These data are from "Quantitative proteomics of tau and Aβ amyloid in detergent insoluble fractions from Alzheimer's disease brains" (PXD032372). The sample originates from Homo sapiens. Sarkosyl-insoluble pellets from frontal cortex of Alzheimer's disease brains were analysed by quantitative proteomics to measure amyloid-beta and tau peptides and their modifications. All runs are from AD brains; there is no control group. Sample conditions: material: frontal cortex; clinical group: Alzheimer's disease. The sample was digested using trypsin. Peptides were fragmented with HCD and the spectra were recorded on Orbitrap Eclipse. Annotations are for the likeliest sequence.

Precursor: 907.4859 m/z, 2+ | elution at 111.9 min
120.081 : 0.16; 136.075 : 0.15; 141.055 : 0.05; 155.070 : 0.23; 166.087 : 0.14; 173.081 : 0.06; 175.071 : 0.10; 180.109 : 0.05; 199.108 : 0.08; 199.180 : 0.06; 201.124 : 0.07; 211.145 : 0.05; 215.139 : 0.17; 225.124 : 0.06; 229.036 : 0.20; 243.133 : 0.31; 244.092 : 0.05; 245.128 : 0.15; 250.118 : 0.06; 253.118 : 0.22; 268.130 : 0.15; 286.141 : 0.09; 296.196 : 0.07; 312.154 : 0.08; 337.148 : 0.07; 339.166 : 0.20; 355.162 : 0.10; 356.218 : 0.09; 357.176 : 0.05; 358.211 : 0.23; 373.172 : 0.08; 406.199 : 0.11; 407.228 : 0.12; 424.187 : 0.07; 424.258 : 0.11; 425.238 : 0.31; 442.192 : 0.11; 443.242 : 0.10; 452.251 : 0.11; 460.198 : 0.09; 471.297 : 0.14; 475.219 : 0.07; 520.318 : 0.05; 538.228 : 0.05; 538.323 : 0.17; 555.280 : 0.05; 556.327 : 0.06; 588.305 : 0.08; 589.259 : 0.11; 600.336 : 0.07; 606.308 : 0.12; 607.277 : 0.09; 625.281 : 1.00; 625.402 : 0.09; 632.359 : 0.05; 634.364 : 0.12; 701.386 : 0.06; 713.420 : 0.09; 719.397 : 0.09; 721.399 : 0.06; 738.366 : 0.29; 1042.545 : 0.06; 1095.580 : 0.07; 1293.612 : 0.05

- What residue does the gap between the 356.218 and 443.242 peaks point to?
  gap=87.024; residue=serine (S); residue mass=87.032

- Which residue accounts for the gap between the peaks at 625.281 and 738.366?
  Spacing 113.085 -> leucine or isoleucine (L/I), residue mass 113.084.

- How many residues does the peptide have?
  Residues: 16.

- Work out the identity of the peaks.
  166.087 is y(1) +F, 253.118 is y(2) +S, 625.281 is y(6), 738.366 is y(7) +L, 1095.580 is y(10) +PFL, 243.133 is b(2) +EL, 356.218 is b(3) +I, 443.242 is b(4) +S, 556.327 is b(5) +L, 719.397 is b(6) +Y, 607.277 is y(6)-H2O, 225.124 is b(2)-H2O, 425.238 is b(4)-H2O, 538.323 is b(5)-H2O, 701.386 is b(6)-H2O, 215.139 is a(2), 175.071 is internal SS, 199.108 is internal PT, 201.124 is internal IS, 211.145 is internal LP, 245.128 is internal PF, 268.130 is internal PTS-H2O, 286.141 is internal PTS, 358.211 is internal PFL, 373.172 is internal PTSS, 471.297 is internal PFLL, 120.081 is immonium F, 136.075 is immonium Y

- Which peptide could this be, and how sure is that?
  ELISLYPFLLPTSSSF - secure, 99%